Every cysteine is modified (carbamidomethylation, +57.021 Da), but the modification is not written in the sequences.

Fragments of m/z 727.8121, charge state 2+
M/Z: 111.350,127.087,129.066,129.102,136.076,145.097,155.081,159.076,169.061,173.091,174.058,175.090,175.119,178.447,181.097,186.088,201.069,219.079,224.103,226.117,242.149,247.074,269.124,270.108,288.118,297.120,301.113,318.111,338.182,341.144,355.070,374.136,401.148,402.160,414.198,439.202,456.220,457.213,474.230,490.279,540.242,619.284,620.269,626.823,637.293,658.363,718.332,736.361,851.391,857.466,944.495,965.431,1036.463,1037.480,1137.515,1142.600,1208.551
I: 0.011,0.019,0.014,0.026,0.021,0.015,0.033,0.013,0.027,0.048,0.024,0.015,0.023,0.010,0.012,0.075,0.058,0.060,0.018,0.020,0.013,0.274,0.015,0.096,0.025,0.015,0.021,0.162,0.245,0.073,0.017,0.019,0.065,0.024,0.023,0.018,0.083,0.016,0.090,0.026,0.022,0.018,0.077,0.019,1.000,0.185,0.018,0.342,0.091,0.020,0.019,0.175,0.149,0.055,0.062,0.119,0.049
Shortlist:
* MDATANDVPSDRY	very high, 99%
Chemical formula: C59H91N17O24S | Monoisotopic mass: 1453.6144 Da | Precursor error: -3.2 ppm | Explained intensity: 75% | Neutral mass: 1453.610 Da | Residues the ladder does not order: M1-D2, S10-D11, R12-Y13
Interpreted peaks: 136.076 = Y immonium | 145.097 = int AT-CO | 155.081 = int AT-H2O | 173.091 = int AT | 186.088 = int AN | 219.079 = a_2 | 247.074 = b_2 | 270.108 = int DAT-H2O | 288.118 = int DAT | 301.113 = int AND | 318.111 = b_3 | 338.182 = y_2 | 401.148 = b_4-H2O | 402.160 = int TAND | 456.220 = int PSDR | 540.242 = y_4 | 619.284 = y_5-H2O | 620.269 = y_5-NH3 | 637.293 = y_5 | 736.361 = y_6 | 851.391 = y_7 | 965.431 = y_8 | 1036.463 = y_9 | 1137.515 = y_10 | 1208.551 = y_11

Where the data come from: The sample originates from Homo sapiens. Fragmentation used: HCD.